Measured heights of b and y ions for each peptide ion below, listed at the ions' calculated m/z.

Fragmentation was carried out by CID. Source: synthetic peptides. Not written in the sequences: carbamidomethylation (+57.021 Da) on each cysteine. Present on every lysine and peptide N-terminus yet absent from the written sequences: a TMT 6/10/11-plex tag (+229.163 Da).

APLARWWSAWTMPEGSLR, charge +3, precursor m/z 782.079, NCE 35
288.203 ... 1 <y2>
301.207 ... 13 <b1>
329.680 ... 2 <y6^2>
369.745 ... 8 <b5^2>
375.235 ... 1 <y3>
398.260 ... 1 <b2>
432.257 ... 24 <y4>
462.784 ... 3 <b6^2>
511.344 ... 5 <b3>
538.763 ... 1 <y9^2>
555.824 ... 5 <b7^2>
561.299 ... 2 <y5>
582.381 ... 6 <b4>
599.340 ... 11 <b8^2>
617.798 ... 6 <y11^2>
634.859 ... 13 <b9^2>
658.352 ... 30 <y6>
710.838 ... 3 <y12^2>
727.898 ... 15 <b10^2>
738.482 ... 7 <b5>
789.392 ... 8 <y7>
803.877 ... 1 <y13^2>
843.942 ... 36 <b12^2>
881.928 ... 2 <y14^2>
890.440 ... 22 <y8>
892.469 ... 7 <b13^2>
917.446 ... 3 <y15^2>
924.562 ... 2 <b6>
956.990 ... 38 <b14^2>
973.988 ... 2 <y16^2>
985.501 ... 6 <b15^2>
1022.515 ... 100 <y17^2>
1029.017 ... 7 <b16^2>
1076.519 ... 16 <y9>
1085.559 ... 17 <b17^2>
1110.641 ... 3 <b7>
1147.556 ... 7 <y10>
1234.589 ... 8 <y11>
1268.710 ... 3 <b9>
1420.668 ... 2 <y12>
1454.789 ... 2 <b10>
1606.747 ... 4 <y13>
1686.878 ... 3 <b12>

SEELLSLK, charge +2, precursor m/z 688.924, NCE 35
317.202 ... 10 <b1>
345.242 ... 4 <y4^2>
376.276 ... 45 <y1>
401.784 ... 2 <y5^2>
446.245 ... 29 <b2>
466.305 ... 10 <y6^2>
489.360 ... 32 <y2>
530.826 ... 3 <y7^2>
575.287 ... 100 <b3>
576.392 ... 91 <y3>
801.456 ... 53 <b5>
802.560 ... 55 <y5>
888.488 ... 28 <b6>
931.603 ... 30 <y6>
1001.572 ... 16 <b7>
1060.645 ... 12 <y7>

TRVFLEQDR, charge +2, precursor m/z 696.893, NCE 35
290.146 ... 2 <y2>
331.218 ... 2 <b1>
367.232 ... 1 <b4^2>
418.204 ... 29 <y3>
423.774 ... 3 <b5^2>
487.319 ... 8 <b2>
488.295 ... 9 <b6^2>
531.788 ... 3 <y8^2>
547.247 ... 2 <y4>
552.324 ... 7 <b7^2>
586.387 ... 3 <b3>
609.838 ... 87 <b8^2>
660.331 ... 3 <y5>
733.456 ... 2 <b4>
807.400 ... 6 <y6>
846.540 ... 5 <b5>
906.468 ... 13 <y7>
975.582 ... 33 <b6>
1062.569 ... 2 <y8>
1103.641 ... 4 <b7>
1218.668 ... 100 <b8>

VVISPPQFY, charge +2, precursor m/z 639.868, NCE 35
329.239 ... 29 <b1>
428.307 ... 6 <b2>
541.391 ... 61 <b3>
554.261 ... 3 <y4>
628.423 ... 100 <b4>
651.314 ... 97 <y5>
738.346 ... 35 <y6>
950.587 ... 64 <b7>